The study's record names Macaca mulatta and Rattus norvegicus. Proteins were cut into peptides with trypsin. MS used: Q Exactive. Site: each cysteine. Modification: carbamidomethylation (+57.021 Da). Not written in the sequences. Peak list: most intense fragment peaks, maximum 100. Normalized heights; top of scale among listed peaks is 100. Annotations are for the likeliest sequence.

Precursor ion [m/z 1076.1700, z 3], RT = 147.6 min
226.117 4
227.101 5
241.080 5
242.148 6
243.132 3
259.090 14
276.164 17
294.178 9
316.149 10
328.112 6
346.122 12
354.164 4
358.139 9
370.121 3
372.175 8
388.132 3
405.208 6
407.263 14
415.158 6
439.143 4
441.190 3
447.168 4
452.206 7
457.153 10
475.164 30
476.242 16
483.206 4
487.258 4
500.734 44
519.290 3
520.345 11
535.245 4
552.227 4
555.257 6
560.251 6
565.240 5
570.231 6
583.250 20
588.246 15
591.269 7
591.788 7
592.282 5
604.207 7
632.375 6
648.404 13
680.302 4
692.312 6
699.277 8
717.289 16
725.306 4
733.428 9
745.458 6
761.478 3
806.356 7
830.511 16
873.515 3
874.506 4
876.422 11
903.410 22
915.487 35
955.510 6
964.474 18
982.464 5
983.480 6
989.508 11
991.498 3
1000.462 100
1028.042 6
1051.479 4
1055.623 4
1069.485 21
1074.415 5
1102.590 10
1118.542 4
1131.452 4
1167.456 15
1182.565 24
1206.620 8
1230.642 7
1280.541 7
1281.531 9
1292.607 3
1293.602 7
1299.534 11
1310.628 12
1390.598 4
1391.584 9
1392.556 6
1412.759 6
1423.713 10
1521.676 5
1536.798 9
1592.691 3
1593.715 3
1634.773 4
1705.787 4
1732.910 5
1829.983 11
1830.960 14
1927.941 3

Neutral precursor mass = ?
Using (m/z − 1.00728) × 3, the mass is 3225.488 Da.

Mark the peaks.
276.164 (y2 +TR), 405.208 (y3 +E), 476.242 (y4 +A), 591.269 (y5 +D), 692.312 (y6 +T), 806.356 (y7 +N), 903.410 (y8 +P), 452.206 (y8^2), 1000.462 (y9 +P), 500.734 (y9^2), 1167.456 (y10 +S(ph)), 1280.541 (y11 +L), 1521.676 (y13 +IQ), 1634.773 (y14 +L), 1927.941 (y17 +PPV), 964.474 (y17^2), 346.122 (b3 +SEE), 475.164 (b4 +E), 588.246 (b5 +I), 717.289 (b6 +E), 1074.415 (b9 +PME), 1131.452 (b10 +G), 1299.534 (b12 +PA), 1592.691 (b15 +PPV), 1705.787 (b16 +L), 1069.485 (y10-H3PO4), 535.245 (y10-H3PO4^2), 1182.565 (y11-H3PO4), 591.788 (y11-H3PO4^2), 1310.628 (y12-H3PO4), 1390.598 (y12-H2O), 1391.584 (y12-NH3), 1423.713 (y13-H3PO4), 1536.798 (y14-H3PO4), 1732.910 (y16-H3PO4), 915.487 (y17-H3PO4^2), 1028.042 (y20-H3PO4^2), 328.112 (b3-H2O), 457.153 (b4-H2O), 570.231 (b5-H2O), 699.277 (b6-H2O), 1281.531 (b12-H2O), 447.168 (a4), 560.251 (a5), 226.117 (internal GPA), 227.101 (internal EP), 241.080 (internal EE-H2O), 242.148 (internal IQ), 243.132 (internal EI), 259.090 (internal EE), 294.178 (internal PPV), 354.164 (internal EEI-H2O), 358.139 (internal EPM), 370.121 (internal EEE-H2O), 372.175 (internal EEI), 388.132 (internal EEE), 407.263 (internal PPVL), 415.158 (internal PMEG), 520.345 (internal PPVLI), 583.250 (internal PMEGPA), 648.404 (internal PPVLIQ)

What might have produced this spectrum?
#1 SEEEIEPMEGPAPPVLIQLS(ph)PPNTDAETR (0.99)

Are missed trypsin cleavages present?
Zero.

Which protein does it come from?
Apoptotic chromatin condensation inducer in the nucleus (ACIN1, A0A1D5QZ94, Macaca mulatta), residues 433 to 461.